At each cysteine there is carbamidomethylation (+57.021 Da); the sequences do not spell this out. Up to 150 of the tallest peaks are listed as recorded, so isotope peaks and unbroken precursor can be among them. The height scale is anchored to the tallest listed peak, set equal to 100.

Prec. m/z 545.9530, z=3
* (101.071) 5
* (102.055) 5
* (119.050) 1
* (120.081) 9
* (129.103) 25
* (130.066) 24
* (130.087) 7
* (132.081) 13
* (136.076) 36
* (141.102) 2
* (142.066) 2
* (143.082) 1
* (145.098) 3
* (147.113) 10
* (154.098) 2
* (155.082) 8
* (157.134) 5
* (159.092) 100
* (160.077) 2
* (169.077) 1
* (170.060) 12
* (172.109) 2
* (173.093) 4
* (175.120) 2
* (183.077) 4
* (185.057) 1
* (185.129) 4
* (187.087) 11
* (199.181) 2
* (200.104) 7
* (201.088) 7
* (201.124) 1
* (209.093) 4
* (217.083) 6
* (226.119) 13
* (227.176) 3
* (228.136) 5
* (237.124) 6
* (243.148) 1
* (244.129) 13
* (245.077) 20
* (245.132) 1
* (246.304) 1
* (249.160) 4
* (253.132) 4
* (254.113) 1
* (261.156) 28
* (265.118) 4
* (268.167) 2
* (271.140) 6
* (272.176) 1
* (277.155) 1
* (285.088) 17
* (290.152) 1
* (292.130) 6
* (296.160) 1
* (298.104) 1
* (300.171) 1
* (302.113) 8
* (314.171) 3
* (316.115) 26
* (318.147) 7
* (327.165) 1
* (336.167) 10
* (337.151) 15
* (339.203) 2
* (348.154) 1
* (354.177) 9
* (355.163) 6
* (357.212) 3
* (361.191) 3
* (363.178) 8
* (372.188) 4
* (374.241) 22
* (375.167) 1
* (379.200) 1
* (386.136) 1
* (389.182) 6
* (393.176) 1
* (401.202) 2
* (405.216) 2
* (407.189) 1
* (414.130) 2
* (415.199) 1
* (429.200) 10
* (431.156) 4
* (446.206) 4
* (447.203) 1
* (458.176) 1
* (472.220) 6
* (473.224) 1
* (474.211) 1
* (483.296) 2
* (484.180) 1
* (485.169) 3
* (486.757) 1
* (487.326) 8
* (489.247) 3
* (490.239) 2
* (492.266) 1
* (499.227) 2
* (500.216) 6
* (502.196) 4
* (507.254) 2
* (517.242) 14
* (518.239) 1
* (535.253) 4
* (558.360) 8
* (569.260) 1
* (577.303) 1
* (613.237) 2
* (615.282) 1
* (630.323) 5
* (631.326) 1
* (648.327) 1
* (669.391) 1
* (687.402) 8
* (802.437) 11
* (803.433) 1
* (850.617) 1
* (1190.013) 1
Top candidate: QAATYIWDEAILNK (99%)
Modified residues: none
Precursor mass error: +4.1 ppm
Explained intensity: 68%
Bond coverage: 11 of 13
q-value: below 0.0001
Protein: Large ribosomal subunit protein bL17 (rplQ, A0AA87TFS5)
Residues: 65-78
Residues whose order the peaks leave open: Q1-A2, I6-W7
Peak assignments: 147.11 y1 +K; 261.16 y2 +N; 374.24 y3 +L; 487.33 y4 +I; 558.36 y5 +A; 687.40 y6 +E; 802.44 y7 +D; 200.10 b2 +QA; 271.14 b3 +A; 372.19 b4 +T; 535.25 b5 +Y; 129.10 y1-H2O; 130.09 y1-NH3; 244.13 y2-NH3; 357.21 y3-NH3; 669.39 y6-H2O; 183.08 b2-NH3; 253.13 b3-H2O; 254.11 b3-NH3; 354.18 b4-H2O; 355.16 b4-NH3; 517.24 b5-H2O; 630.32 b6-H2O; 101.07 a1; 172.11 a2; 243.15 a3; 507.25 a5; 143.08 AA internal; 145.10 AT-CO internal; 155.08 AT-H2O internal; 157.13 AI-CO internal; 173.09 AT internal; 185.13 AI internal; 199.18 IL-CO internal; 201.09 EA internal; 217.08 DE-CO internal; 227.18 IL internal; 228.14 LN internal; 237.12 TY-CO internal; 245.08 DE internal; 249.16 YI-CO internal; 265.12 TY internal; 272.18 IW-CO internal; 277.16 YI internal; 296.16 EAI-H2O internal; 298.10 DEA-H2O internal; 300.17 IW internal; 302.11 WD internal; 314.17 EAI internal; 316.12 DEA internal; 415.20 IWD internal; 429.20 DEAI internal; 431.16 WDE internal; 502.20 WDEA internal; 102.06 Imm-E; 136.08 Imm-Y; 159.09 Imm-W; 245.13 y2-NH3 iso1; 631.33 b6-H2O iso1; 803.43 y7 iso1

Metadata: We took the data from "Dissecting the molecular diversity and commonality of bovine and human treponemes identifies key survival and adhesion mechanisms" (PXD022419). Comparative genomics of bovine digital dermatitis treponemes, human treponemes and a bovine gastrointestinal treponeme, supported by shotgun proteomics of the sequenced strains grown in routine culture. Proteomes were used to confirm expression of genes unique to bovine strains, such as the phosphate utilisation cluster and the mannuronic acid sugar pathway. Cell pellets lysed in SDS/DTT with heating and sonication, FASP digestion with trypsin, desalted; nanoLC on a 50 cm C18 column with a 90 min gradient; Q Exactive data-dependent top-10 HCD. The sample: material: cell pellet. Proteolysis: trypsin. The mass spectrometer used for acquisition was Q Exactive.